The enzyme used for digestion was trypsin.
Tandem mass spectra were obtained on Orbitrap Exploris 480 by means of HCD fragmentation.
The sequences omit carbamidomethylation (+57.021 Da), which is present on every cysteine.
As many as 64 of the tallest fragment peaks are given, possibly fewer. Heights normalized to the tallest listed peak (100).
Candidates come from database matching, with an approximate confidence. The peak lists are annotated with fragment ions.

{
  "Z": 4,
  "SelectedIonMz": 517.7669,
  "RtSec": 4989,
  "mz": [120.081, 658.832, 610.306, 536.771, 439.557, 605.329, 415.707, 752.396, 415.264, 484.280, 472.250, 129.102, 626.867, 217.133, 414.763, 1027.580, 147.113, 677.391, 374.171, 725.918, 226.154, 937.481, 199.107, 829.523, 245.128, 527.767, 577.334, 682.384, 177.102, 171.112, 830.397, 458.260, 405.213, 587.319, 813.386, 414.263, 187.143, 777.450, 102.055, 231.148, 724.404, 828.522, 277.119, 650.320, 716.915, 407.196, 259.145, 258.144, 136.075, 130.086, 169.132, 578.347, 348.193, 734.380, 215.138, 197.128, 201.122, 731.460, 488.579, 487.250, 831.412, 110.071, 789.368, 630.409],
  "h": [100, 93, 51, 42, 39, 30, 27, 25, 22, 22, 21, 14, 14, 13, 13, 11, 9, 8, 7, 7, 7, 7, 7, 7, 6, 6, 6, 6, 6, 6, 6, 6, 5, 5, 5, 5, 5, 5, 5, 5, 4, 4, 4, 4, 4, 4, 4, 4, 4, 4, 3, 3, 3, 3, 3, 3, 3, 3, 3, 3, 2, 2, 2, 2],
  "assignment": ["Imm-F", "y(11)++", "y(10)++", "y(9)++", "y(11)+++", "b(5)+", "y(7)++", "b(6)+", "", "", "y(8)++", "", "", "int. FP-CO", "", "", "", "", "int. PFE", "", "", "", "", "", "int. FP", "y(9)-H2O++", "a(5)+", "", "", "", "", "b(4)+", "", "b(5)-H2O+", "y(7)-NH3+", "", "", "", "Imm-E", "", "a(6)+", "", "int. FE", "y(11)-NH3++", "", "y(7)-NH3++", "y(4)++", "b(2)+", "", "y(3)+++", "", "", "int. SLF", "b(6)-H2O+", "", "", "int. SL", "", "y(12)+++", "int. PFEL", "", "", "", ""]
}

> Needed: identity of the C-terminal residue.
R, arginine.

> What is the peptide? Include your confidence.
KESLFFPFELPSEERGR
Match confidence: 0.99

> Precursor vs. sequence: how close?
A theoretical m/z of 517.7679 puts the error at -2.0 ppm.

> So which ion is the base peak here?
m/z 120.081: Imm-F, the immonium ion of phenylalanine.

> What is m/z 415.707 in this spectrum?
The signal at m/z 415.707 corresponds to y(7)++, namely the last 7 residues (PSEERGR), charge 2+.